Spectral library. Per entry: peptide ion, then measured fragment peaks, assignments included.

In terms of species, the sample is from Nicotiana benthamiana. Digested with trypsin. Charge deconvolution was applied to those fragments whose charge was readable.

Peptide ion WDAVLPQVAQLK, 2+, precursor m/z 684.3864
120.081	3	?
129.102	3	y1-H2O
130.065	7	?
132.081	2	?
143.118	2	int(AV-CO)
147.113	2	y1
159.091	22	Imm-W
170.060	4	?
171.112	4	int(AV)
173.128	22	?
201.123	9	?
207.113	5	?
226.119	3	int(PQ)
227.139	2	?
235.108	4	?
244.129	3	?
263.139	5	?
274.119	2	a2
285.087	10	?
286.139	8	int(DAV)
302.113	21	b2
325.187	4	int(PQV)
327.165	3	?
328.129	5	?
345.176	2	?
356.124	8	?
373.150	36	b3
388.255	4	y3
396.224	3	int(PQVA)
399.223	5	int(DAVL)
415.196	4	?
427.197	6	?
438.271	2	int(VLPQ)
444.222	8	a4
455.192	6	?
459.292	8	y4
464.260	3	?
472.219	9	b4
486.234	5	?
488.307	3	?
524.282	4	int(PQVAQ)
557.308	3	a5
558.360	4	y5
577.346	4	?
585.302	2	b5
637.366	8	int(PQVAQL)
675.883	2	?
686.420	2	y6
783.471	100	y7
797.514	4	?
836.530	2	?
854.532	12	?
896.555	40	y8
906.503	3	?
925.570	17	?
995.624	12	y9
1021.527	4	?
1035.545	3	?
1066.660	17	y10
1081.660	4	?
1134.616	2	?
1168.691	14	?
1181.686	10	y11
1841.864	6	?
Confidence: very high

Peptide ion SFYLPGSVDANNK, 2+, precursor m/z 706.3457
110.071	3	?
120.081	5	Imm-F
129.102	7	y1-H2O
136.076	32	Imm-Y
147.113	4	y1
175.119	5	?
183.149	2	?
185.165	25	?
187.144	8	?
188.103	5	?
198.087	2	?
207.113	11	a2
213.160	19	?
215.139	3	?
216.098	14	?
226.118	2	?
228.134	5	?
232.140	4	?
235.107	22	b2
249.159	4	?
273.119	3	?
327.203	11	?
342.141	5	?
353.149	4	?
358.208	7	?
360.151	7	?
398.171	31	b3
419.760	4	?
428.261	68	?
438.197	3	?
441.214	4	?
446.236	4	y4
527.329	7	?
537.265	3	?
554.294	4	?
555.280	7	?
561.261	2	y5
572.304	4	?
620.388	4	?
628.377	23	?
650.351	4	?
688.337	4	?
689.323	8	?
742.463	3	?
804.386	6	y8
810.458	2	?
838.513	43	?
839.516	100	?
884.410	5	y9-NH3
895.440	3	?
901.436	83	y9
925.545	9	?
926.548	23	?
965.556	3	?
982.567	14	?
983.570	46	?
1014.521	8	y10
1066.608	6	?
1084.618	30	?
1177.583	5	y11
1180.647	17	?
1198.664	34	?
1293.730	3	?
1392.803	4	?
Confidence: very high

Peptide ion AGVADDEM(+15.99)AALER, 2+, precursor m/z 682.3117
129.102	5	?
147.113	4	?
157.097	3	?
171.113	3	?
175.119	9	y1
183.113	9	?
185.165	45	?
187.144	6	?
201.123	9	?
213.160	47	?
228.134	30	b3
229.118	16	?
266.161	4	?
271.176	4	a4
284.172	18	?
286.138	5	int(VAD)
299.171	5	b4
304.161	8	y2
310.177	2	?
328.187	14	?
342.202	61	?
383.240	3	?
385.204	3	?
413.276	10	?
417.245	10	y3
427.255	7	?
441.270	32	?
470.270	4	y4-H2O
488.282	11	y4
492.257	3	?
512.343	3	?
540.339	4	?
559.320	15	y5
620.351	3	?
627.335	2	?
638.361	53	?
642.357	4	y6-CH4SO
678.317	4	?
706.353	11	y6
749.395	4	?
767.404	8	?
771.399	6	y7-CH4SO
777.388	3	?
806.413	4	?
824.425	100	?
835.396	12	y7
851.425	6	?
886.424	7	y8-CH4SO
905.486	3	?
923.493	82	?
950.424	18	y8
1001.452	21	y9-CH4SO
1016.599	11	?
1022.562	32	?
1065.449	40	y9
1072.488	24	y10-CH4SO
1118.483	3	y10-H2O
1133.594	11	?
1136.487	47	y10
1151.604	52	?
1250.673	5	?
1299.625	4	?
1345.606	3	?
1363.613	4	precursor
Confidence: very high